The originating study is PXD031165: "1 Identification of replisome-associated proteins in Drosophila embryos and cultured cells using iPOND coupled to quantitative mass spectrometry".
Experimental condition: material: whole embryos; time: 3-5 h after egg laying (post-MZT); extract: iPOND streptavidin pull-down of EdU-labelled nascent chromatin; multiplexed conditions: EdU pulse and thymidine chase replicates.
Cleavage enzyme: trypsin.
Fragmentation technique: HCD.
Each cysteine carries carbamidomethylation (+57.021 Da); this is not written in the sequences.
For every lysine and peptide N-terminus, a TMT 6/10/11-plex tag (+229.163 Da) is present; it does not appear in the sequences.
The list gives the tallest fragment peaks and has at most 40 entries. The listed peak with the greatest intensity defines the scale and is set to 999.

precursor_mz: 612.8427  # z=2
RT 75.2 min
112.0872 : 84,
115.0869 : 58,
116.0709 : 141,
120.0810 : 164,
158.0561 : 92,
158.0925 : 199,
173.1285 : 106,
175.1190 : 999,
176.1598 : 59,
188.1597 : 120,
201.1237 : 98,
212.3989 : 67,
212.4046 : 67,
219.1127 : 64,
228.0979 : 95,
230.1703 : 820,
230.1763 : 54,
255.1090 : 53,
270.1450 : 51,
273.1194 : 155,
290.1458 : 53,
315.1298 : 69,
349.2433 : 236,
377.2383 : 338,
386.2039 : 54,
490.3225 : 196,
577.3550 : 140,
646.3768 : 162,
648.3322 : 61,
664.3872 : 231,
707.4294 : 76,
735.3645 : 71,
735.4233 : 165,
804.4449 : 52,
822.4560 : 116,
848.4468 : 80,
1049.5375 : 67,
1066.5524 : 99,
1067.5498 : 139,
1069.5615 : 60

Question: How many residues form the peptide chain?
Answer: Peptide length = 9 residues.

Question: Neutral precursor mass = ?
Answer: The m/z less the proton mass (1.00728), all multiplied by 2, is 1223.671 Da.

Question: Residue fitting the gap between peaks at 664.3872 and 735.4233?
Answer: The distance between the peaks is 71.0361, which fits the residue mass of alanine (A), 71.0371.

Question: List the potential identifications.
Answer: FLSSASLDR (99%)

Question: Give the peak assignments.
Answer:
y1	175.1190
tag ion	230.1703
b1	377.2383
a1	349.2433
b4	664.3872
y1-NH3	158.0925
b2	490.3225
b5	735.4233
F immonium	120.0810
b4-H2O	646.3768
y2-NH3	273.1194
b3	577.3550
b6	822.4560
internal LS-CO	173.1285
internal LS	201.1237
R-NH3 immonium	112.0872
y8	848.4468
a5	707.4294
y7	735.3645
y6	648.3322
y3-NH3	386.2039
y2	290.1458
b6-H2O	804.4449

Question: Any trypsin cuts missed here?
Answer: None present.

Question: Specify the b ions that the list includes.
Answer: b1, b2, b3, b4, b5 and b6.

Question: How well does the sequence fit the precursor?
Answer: Theoretical m/z 612.8429; mass error -0.4 ppm.